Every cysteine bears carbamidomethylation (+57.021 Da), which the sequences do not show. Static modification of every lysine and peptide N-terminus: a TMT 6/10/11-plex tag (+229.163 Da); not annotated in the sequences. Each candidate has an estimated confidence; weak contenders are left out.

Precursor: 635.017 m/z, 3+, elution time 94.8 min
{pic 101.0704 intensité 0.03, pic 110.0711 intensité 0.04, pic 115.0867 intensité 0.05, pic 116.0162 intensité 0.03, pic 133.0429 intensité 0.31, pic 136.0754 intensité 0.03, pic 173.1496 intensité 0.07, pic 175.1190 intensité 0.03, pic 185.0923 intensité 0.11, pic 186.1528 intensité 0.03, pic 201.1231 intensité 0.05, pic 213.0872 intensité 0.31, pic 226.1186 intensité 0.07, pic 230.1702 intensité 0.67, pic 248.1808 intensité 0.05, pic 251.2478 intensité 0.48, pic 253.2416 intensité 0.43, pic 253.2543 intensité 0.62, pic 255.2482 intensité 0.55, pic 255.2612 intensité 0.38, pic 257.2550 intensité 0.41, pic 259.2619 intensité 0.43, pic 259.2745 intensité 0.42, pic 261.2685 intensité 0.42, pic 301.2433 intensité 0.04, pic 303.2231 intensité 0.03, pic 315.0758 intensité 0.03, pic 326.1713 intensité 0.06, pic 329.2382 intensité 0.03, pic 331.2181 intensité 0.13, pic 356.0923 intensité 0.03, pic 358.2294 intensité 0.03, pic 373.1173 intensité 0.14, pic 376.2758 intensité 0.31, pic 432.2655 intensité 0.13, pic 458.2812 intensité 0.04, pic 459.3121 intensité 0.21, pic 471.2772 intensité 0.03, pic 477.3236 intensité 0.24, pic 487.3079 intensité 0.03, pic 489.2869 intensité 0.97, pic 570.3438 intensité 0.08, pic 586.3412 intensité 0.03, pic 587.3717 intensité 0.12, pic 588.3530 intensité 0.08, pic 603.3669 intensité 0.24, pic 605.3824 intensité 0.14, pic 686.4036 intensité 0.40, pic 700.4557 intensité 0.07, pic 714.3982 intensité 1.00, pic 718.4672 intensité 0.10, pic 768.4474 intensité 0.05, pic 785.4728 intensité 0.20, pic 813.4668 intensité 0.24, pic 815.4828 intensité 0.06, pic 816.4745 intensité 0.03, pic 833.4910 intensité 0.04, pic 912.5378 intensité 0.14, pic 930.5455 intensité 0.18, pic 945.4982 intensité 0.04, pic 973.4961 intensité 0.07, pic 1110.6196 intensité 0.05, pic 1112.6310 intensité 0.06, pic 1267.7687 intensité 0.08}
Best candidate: TTGPQVCPDLQTK
ID confidence: high, 99%
Modified residues: only the fixed ones | Explained intensity: 52% | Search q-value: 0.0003 | Source protein: Coiled-coil-helix-coiled-coil-helix domain-containing protein 3, mitochondrial (MGAL_10B029209, A0A8B6HGJ1) | Taxon: Mytilus galloprovincialis | Observed mass: 1902.029 Da | Residues whose order the peaks leave open: none
Fragment matches:
* 101.0704 = Imm-Q
* 133.0429 = Imm-C(cam)
* 230.1702 = tag ion
* 303.2231 = a1
* 326.1713 = int(PDL)
* 331.2181 = b1
* 373.1173 = int(CPD)
* 376.2758 = y1
* 432.2655 = b2
* 459.3121 = y2-H2O
* 471.2772 = b3-H2O
* 477.3236 = y2
* 489.2869 = b3
* 586.3412 = b4
* 587.3717 = y3-H2O
* 588.3530 = y3-NH3
* 605.3824 = y3
* 686.4036 = a5
* 700.4557 = y4-H2O
* 714.3982 = b5
* 718.4672 = y4
* 785.4728 = a6
* 813.4668 = b6
* 815.4828 = y5-H2O
* 816.4745 = y5-NH3
* 833.4910 = y5
* 912.5378 = y6-H2O
* 930.5455 = y6
* 945.4982 = a7
* 973.4961 = b7

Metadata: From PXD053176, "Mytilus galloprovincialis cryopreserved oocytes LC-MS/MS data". Taxon: Mytilus galloprovincialis. The sample: material: oocytes; multiplexed conditions: seawater control, DMSO 1.5 M, ethylene glycol 1.5 M, each cryoprotectant with flash freezing or monitored slow freezing; fraction: 4. The proteins were cleaved with trypsin. Acquired on LTQ Orbitrap Elite.